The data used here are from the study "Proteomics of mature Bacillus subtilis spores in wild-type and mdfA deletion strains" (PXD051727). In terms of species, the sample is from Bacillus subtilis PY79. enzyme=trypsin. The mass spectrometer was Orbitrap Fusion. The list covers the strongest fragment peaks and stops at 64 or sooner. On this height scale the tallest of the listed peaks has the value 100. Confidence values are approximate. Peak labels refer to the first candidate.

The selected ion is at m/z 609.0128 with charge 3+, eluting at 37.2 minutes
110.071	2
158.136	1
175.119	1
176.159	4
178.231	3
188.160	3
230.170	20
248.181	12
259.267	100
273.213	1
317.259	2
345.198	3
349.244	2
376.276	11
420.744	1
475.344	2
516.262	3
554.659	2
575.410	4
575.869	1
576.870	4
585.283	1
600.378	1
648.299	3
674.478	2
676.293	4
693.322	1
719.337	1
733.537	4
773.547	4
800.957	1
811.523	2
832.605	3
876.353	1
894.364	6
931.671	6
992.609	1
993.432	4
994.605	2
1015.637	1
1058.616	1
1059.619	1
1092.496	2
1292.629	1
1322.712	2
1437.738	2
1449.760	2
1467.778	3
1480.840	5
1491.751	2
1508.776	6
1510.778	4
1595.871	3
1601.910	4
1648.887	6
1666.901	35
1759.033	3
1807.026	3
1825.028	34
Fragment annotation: {"376.276": "y1", "733.537": "y2", "832.605": "y3", "931.671": "y4", "1480.840": "y8", "345.198": "b1", "516.262": "b3", "676.293": "b4", "894.364": "b5", "993.432": "b6", "1092.496": "b7", "1449.760": "b8", "876.353": "b5-H2O", "648.299": "a4", "1825.028": "precursor", "230.170": "intact tag"}
Leading candidate: (+229.16)-DGNC(+57.02)W(+31.99)VVK(+229.16)K(+229.16)
Estimated confidence: 0.90
Elemental formula: C72[13C]12H136N17[15N]3O22S
Theoretical neutral mass: 1824.0172 Da
Share of listed intensity explained: 32%
Protein: Spore coat protein G (cotG, P39801)
Taxon: Bacillus subtilis
Measured neutral mass: 1824.017 Da